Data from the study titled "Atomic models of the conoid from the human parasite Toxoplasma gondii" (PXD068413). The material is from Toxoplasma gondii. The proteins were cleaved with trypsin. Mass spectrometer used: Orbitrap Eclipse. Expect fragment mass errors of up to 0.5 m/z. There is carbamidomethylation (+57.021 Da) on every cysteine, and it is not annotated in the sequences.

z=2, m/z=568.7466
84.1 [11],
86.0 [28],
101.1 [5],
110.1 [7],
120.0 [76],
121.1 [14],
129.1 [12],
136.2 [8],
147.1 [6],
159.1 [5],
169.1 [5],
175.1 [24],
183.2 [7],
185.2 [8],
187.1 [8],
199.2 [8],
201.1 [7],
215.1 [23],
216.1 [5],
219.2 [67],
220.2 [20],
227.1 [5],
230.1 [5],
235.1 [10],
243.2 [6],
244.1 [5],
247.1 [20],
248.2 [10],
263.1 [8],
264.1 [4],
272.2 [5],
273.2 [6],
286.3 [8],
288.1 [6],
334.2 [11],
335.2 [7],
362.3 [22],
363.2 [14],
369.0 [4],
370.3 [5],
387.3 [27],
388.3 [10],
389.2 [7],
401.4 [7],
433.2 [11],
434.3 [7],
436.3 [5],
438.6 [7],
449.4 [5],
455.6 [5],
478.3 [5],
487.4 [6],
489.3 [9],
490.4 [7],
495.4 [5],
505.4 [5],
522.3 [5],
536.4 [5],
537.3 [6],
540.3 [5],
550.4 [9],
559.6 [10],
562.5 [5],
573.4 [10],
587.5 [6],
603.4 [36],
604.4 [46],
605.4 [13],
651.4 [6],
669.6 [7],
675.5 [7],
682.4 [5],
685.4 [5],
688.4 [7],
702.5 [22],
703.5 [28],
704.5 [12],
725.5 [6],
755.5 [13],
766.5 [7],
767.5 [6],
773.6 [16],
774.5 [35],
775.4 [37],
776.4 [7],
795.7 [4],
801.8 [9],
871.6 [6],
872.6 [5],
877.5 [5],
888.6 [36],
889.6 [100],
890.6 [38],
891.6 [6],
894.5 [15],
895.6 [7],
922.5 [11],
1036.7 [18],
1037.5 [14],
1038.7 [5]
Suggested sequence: VDFSDADPDR
Estimated probability: 99%
Share of listed intensity explained: 25%
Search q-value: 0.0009
Species: Toxoplasma gondii
Neutral mass: 1135.479 Da
Matched peaks: imm(F) = 120.0 | y7 = 775.4 | y3 = 387.3 | y1 = 175.1 | b2 = 215.1 | b3 = 362.3 | y9 = 1037.5 | a3 = 334.2 | y8 = 922.5 | p-H2O++ = 559.6 | y3 13C = 388.3 | y5 = 573.4 | a2 = 187.1 | y7 13C = 776.4 | y6 = 688.4 | y2-NH3 = 273.2 | y2-H2O = 272.2 | y9 13C = 1038.7 | y3-NH3 = 370.3 | b4 = 449.4